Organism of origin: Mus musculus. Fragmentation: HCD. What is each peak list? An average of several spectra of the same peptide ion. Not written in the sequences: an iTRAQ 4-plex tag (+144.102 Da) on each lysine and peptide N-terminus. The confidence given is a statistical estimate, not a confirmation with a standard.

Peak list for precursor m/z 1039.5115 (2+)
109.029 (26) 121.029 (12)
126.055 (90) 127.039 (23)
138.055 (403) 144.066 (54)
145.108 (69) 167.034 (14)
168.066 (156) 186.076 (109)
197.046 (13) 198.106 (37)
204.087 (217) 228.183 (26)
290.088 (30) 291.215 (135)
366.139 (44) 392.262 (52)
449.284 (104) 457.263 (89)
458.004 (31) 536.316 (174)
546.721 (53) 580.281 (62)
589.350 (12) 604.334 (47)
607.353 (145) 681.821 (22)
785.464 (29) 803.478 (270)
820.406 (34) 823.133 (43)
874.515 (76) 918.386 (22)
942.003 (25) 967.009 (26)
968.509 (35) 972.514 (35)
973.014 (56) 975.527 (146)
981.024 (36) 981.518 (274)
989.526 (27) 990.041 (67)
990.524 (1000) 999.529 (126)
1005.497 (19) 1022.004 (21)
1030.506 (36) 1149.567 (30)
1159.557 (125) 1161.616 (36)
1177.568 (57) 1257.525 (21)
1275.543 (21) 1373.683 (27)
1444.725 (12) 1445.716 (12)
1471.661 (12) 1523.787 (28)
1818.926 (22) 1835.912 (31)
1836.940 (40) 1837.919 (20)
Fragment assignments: 291.215 = y(1) +K; 392.262 = y(2) +T; 449.284 = y(3) +G; 536.316 = y(4) +S; 607.353 = y(5) +A; 803.478 = y(7) +PV; 874.515 = y(8) +A; 1523.787 = y(14); 918.386 = b(6); 1275.543 = b(10); 1471.661 = b(12) +PV; 589.350 = y(5)-18; 785.464 = y(7)-18; 457.263 = b(3)-98; 604.334 = b(4)-98; 820.406 = b(6)-98; 1005.497 = b(8)-98; 1177.568 = b(10)-98; 1257.525 = b(10)-18; 1373.683 = b(12)-98; 1444.725 = b(13)-98; 990.524 = parent-98^2; 1030.506 = parent-18^2; 145.108 = intact tag; 1445.716 = b(13)-98 isotope
Plausible peptides:
1. RSS(ph)FSEGQTAPVASGTK (prob. 55%)
2. RS(ph)SFSEGQTAPVASGTK (prob. 40%)
From protein: Run domain Beclin-1-interacting and cysteine-rich domain-containing protein (Rubcn, Q80U62)
Residues: 388-404
Organism: Mus musculus